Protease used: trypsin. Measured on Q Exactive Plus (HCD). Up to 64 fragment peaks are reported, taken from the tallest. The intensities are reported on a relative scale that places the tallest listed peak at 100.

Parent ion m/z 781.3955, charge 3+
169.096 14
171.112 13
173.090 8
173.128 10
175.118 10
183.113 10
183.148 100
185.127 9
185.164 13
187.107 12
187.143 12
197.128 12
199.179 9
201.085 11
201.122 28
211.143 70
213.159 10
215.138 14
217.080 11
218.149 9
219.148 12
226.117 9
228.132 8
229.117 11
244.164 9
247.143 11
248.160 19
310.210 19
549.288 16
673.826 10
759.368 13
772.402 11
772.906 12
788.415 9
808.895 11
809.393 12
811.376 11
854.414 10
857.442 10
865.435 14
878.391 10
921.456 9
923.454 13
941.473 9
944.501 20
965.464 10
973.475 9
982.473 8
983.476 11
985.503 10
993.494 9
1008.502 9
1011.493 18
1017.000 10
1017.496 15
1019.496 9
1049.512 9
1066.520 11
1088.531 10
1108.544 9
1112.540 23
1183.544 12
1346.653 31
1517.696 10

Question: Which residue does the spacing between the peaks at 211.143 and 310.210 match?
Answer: The peaks are 99.067 apart, matching valine (V) with residue mass 99.068.

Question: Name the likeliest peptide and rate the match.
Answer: PIVSTDIVGNPHTSIFDATETK
Estimated confidence: strong, 90%

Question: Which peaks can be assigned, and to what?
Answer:
| m/z | ion |
|---|---|
| 248.160 | y2 |
| 549.288 | y5 |
| 811.376 | y7 |
| 1011.493 | y9 |
| 1112.540 | y10 |
| 1346.653 | y12 |
| 673.826 | y12++ |
| 1517.696 | y14 |
| 759.368 | y14++ |
| 808.895 | y15++ |
| 865.435 | y16++ |
| 973.475 | y18++ |
| 1017.000 | y19++ |
| 1066.520 | y20++ |
| 211.143 | b2 |
| 310.210 | b3 |
| 993.494 | y9-H2O |
| 183.148 | a2 |
| 169.096 | int VS-H2O |
| 173.090 | int AT |
| 173.128 | int SI-CO |
| 183.113 | int SI-H2O |
| 185.164 | int IV-CO |
| 187.107 | int VS |
| 201.122 | int SI |
| 213.159 | int IV |
| 217.080 | int TD |
| 229.117 | int DI |
| 809.393 | y15++ isotope |
| 1017.496 | y19++ isotope |

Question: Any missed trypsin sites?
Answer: Zero missed sites.

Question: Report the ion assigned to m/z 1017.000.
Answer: The ion observed at m/z 1017.000 is y19++. It represents the last 19 residues (STDIVGNPHTSIFDATETK), charge 2+.

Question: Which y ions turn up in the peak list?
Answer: y2, y5, y7, y9, y10, y12, y14, y15, y16, y18, y19 and y20.

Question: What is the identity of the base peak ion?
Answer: That peak, m/z 183.148, is a2: the first 2 residues (PI), charge 1+, minus CO.